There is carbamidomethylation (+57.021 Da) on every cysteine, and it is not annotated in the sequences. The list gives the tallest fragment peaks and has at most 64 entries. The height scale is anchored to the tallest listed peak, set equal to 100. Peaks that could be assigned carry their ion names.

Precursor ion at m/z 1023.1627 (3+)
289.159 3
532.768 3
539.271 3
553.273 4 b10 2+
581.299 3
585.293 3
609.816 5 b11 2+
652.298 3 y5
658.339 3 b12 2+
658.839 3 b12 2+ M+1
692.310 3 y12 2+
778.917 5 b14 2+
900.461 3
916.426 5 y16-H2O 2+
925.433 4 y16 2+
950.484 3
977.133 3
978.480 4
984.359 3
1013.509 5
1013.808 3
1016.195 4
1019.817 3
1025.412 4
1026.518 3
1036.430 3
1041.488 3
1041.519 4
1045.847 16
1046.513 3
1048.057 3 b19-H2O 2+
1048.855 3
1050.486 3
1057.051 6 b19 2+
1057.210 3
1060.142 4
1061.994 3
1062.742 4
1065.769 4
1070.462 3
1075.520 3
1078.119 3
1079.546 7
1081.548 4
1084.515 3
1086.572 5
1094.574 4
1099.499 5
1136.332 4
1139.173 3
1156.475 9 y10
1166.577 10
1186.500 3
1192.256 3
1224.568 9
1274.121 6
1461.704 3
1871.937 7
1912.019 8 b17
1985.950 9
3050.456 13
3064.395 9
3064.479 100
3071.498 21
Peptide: DRFSIGINAMLPIQQNLSNGN(deam)MEANYR, tentative, 40%; else DRFSIGINAMLPIQQNLSN(deam)GNMEANYR, doubtful, 30%; else DRFSIGINAMLPIQQNLSNGNMEAN(deam)YR, doubtful, 10%; else something else, doubtful, 20%

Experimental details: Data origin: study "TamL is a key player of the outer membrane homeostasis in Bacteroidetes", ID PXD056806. The sample derives from Flavobacterium johnsoniae. Conditions of this sample: medium: CYE medium. Digest: trypsin. The instrument was timsTOF Pro.